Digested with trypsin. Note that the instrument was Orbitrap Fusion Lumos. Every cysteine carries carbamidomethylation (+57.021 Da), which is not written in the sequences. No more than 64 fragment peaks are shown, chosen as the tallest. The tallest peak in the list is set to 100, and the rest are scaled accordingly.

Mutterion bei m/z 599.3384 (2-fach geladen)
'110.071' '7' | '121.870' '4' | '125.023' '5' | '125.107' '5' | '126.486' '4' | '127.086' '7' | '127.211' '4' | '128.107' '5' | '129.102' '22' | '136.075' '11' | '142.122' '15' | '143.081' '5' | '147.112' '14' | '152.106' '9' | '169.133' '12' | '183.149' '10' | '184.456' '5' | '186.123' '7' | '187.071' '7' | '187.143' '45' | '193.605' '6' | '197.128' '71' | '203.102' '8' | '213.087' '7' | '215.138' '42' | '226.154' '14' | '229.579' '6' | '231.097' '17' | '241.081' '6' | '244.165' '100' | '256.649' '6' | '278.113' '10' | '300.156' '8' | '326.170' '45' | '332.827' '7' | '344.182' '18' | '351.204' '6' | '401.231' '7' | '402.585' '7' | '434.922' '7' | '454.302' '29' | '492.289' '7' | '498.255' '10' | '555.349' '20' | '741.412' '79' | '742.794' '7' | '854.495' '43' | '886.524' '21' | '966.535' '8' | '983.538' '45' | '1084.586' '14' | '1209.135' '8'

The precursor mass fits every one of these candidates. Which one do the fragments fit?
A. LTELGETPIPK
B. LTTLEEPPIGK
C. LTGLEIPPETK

Answer: A
Matching the b and y ions to the spectrum gives 10 for A, 4 for B and 4 for C.

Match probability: 99%
Ions assigned: y2 244.165; y7 741.412; b2-H2O 197.128; b3-H2O 326.170; a2 187.143; y9 983.538; y8 854.495; b2 215.138; y4 454.302; y1-H2O 129.102; y5 555.349; b3 344.182; int(TE) 231.097; y10 1084.586; y2-H2O 226.154; y1 147.112; int(TE-CO) 203.102; int(ELG) 300.156; int(TE-H2O) 213.087; int(GE) 187.071